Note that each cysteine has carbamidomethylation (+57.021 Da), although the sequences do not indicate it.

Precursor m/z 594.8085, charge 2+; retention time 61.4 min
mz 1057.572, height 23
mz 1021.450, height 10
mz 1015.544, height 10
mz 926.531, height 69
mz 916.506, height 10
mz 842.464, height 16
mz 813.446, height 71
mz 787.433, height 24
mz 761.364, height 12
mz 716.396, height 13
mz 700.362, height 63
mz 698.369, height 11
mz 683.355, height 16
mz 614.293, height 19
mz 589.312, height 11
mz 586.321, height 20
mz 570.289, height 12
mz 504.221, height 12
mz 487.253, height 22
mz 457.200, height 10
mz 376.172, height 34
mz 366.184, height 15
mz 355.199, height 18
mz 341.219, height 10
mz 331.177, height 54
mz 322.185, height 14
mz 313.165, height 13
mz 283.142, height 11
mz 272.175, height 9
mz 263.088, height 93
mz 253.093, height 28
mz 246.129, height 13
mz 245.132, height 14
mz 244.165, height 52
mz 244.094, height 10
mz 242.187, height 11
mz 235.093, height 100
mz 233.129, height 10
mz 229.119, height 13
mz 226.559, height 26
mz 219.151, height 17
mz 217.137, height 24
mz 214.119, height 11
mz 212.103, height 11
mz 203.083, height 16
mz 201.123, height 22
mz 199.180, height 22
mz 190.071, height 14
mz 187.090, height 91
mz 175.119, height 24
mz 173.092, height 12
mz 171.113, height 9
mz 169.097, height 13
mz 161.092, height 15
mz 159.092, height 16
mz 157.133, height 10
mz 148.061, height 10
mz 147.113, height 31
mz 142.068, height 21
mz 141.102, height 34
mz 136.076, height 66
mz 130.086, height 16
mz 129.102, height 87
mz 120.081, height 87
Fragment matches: y1 +K (147.113), y2 +P (244.165), y4 +NE (487.253), y5 +V (586.321), y6 +N (700.362), y7 +L (813.446), y8 +L (926.531), y9 +M (1057.572), b2 +MM (263.088), b3 +L (376.172), y1-H2O (129.102), y1-NH3 (130.086), y3-H2O (355.199), a2 (235.093), int LLN (341.219)
Candidates:
1. MMLLNVNEPK: 0.99
Modified residues: none
Chemical formula: C51H89N13O15S2
Calculated mass: 1187.6043 Da
Precursor mass error: -1.5 ppm
Bonds covered: 8 of 9
Protein's organism: Fervidobacterium pennivorans
Stretches of unproven order: N7-E8

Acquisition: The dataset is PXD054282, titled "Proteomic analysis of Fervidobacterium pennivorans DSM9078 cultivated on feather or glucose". In terms of species, the sample is from Fervidobacterium pennivorans DSM 9078. Sample details: strain: DSM 9078; genome: CP003260. Enzymatic digestion was performed using trypsin. Measured on Orbitrap Exploris 480.